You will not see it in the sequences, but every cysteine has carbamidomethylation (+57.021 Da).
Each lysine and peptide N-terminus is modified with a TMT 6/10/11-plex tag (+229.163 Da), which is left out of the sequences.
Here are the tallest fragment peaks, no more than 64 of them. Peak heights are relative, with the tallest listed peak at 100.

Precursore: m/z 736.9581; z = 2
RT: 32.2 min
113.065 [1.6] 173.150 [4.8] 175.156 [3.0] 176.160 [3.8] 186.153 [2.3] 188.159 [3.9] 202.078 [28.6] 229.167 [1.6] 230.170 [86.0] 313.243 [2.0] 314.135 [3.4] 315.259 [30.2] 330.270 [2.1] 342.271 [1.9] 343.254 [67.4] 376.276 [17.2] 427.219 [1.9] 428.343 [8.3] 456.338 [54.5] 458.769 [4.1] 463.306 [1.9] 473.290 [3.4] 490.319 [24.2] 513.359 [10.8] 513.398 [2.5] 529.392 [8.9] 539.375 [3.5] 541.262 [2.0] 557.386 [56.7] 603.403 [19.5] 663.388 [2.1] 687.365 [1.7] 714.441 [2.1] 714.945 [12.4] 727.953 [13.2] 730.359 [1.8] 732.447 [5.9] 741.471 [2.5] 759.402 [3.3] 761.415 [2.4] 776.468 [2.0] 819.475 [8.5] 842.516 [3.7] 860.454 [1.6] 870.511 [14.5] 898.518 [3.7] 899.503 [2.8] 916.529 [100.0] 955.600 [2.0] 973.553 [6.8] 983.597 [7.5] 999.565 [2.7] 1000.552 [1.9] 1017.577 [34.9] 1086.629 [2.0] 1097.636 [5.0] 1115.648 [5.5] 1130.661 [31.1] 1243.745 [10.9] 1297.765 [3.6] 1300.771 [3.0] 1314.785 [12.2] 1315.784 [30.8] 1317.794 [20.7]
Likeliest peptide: LLTPSEINK
P(correct): 99%
PTMs: only the fixed ones; Elemental formula: C61[13C]8H119N13[15N]2O19; Theoretical neutral mass: 1471.9016 Da; Precursor error: +0.0 ppm; Explained intensity: 77%; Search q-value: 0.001; Measured neutral mass: 1471.902 Da
Fragment assignments: 376.28 = y1 | 490.32 = y2 | 603.40 = y3 | 732.45 = y4 | 819.48 = y5 | 916.53 = y6 | 458.77 = y6++ | 1017.58 = y7 | 1130.66 = y8 | 343.25 = b1 | 456.34 = b2 | 557.39 = b3 | 741.47 = b5 | 870.51 = b6 | 983.60 = b7 | 1097.64 = b8 | 473.29 = y2-NH3 | 714.44 = y4-H2O | 898.52 = y6-H2O | 899.50 = y6-NH3 | 999.57 = y7-H2O | 1000.55 = y7-NH3 | 539.38 = b3-H2O | 315.26 = a1 | 428.34 = a2 | 529.39 = a3 | 842.52 = a6 | 955.60 = a7 | 727.95 = parent-H2O++ | 314.14 = int PSE | 427.22 = int PSEI | 541.26 = int PSEIN | 230.17 = whole tag

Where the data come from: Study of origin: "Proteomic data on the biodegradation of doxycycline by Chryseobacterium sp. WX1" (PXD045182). The biological material was derived from Chryseobacterium sp. P567. Sample conditions: strain: WX1; material: cells; time: 24 h; medium: doxycycline degradation medium. enzyme=trypsin. Tandem mass spectra were obtained on Orbitrap Exploris 480 by means of HCD fragmentation.